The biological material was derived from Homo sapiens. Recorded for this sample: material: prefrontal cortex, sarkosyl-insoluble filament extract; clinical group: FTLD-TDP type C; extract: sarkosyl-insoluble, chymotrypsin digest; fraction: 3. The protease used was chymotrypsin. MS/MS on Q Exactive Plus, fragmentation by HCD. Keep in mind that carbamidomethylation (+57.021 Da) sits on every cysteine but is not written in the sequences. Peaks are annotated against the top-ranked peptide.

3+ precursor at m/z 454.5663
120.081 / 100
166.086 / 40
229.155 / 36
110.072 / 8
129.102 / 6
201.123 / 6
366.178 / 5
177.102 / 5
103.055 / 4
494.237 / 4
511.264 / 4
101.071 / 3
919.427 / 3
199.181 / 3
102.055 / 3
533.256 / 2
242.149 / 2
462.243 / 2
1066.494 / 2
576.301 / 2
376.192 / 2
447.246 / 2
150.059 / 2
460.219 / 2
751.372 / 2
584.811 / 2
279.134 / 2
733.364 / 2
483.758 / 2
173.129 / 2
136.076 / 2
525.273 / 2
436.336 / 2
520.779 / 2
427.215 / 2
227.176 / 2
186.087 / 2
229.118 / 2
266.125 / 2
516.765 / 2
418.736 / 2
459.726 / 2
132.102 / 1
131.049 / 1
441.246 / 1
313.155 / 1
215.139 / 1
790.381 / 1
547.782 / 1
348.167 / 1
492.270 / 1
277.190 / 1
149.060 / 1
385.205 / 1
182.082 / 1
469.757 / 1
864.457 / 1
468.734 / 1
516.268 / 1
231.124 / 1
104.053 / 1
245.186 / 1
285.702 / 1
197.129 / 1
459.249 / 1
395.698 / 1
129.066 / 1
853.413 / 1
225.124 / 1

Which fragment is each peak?
101.071 = immonium Q, 102.055 = immonium E, 110.072 = immonium H, 120.081 = immonium F, 166.086 = y1, 186.087 = int QG, 201.123 = a2, 229.118 = b2, 242.149 = int IQ, 266.125 = int HQ, 313.155 = y2, 348.167 = b3-H2O, 366.178 = b3, 376.192 = b6²⁺, 494.237 = b4, 516.268 = b9-H2O²⁺, 525.273 = b9²⁺, 733.364 = b6-H2O, 751.372 = b6, 864.457 = b7

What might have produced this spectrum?
- DLHQKEIQGFF (99%)

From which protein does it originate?
Phosphoribosyl pyrophosphate synthase-associated protein 1 (PRPSAP1, Q14558), residues 134 to 144; the same sequence is also encoded elsewhere (other genes: 1).

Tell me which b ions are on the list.
b2, b3, b4, b6, b7 and b9.